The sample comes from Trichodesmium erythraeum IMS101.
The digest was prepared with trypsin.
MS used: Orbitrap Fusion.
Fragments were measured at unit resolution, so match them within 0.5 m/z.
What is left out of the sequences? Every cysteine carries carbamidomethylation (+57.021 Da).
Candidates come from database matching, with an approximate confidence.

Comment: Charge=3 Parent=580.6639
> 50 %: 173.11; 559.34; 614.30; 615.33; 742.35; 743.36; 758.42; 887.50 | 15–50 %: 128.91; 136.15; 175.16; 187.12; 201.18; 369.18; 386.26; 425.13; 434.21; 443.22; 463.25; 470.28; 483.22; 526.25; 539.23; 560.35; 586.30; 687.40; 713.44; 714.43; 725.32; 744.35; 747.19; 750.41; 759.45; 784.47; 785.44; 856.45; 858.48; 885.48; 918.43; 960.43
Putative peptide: KAISTLVATIQNNPNR
Match confidence: 99%
Modified residues: none; Molecular formula: C74H130N24O24; Monoisotopic mass: 1738.9690 Da; Intensity explained: 26%; Taxon: Trichodesmium erythraeum; Observed mass: 1738.970 Da; Order taken from the database: K1-V7, P14-N15
What each peak is: 614.30 [y5], 742.35 [y6], 386.26 [y3], 713.44 [b7], 784.47 [b8], 175.16 [y1], 885.48 [b9], 443.22 [b9(2+)], 434.21 [b9-H2O(2+)], 369.18 [y3-NH3], 483.22 [y4-NH3 or b5-H2O]